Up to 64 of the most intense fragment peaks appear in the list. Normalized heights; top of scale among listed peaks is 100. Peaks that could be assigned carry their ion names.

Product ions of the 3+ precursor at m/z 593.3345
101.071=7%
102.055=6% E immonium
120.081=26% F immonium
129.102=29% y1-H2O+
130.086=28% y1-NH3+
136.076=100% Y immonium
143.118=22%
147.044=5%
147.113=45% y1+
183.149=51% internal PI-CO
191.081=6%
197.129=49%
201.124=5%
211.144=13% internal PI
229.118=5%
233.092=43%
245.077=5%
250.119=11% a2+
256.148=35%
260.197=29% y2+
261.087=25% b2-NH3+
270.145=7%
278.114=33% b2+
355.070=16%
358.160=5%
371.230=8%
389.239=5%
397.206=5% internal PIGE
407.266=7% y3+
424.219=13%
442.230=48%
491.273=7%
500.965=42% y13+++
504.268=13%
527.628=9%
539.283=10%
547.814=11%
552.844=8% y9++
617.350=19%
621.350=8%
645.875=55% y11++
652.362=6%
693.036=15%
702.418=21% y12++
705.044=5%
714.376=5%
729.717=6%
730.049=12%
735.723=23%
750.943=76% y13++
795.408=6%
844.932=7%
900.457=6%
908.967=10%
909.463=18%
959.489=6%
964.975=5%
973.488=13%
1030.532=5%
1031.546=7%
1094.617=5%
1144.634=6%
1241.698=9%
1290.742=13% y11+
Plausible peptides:
1. YNPIGESVLREIFIK 99%
Cleavages seen: 7 of 14
Protein match: AMP deaminase 2 (AMPD2, Q01433)
Position in protein: 440-454
Species: Homo sapiens
Stretches of unproven order: Y1-N2, G5-E6, S7-I12

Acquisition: Sample from Homo sapiens. The sample: method: Q Exactive, LC-MS/MS. The enzyme used for digestion was trypsin. Precursors were fragmented using HCD.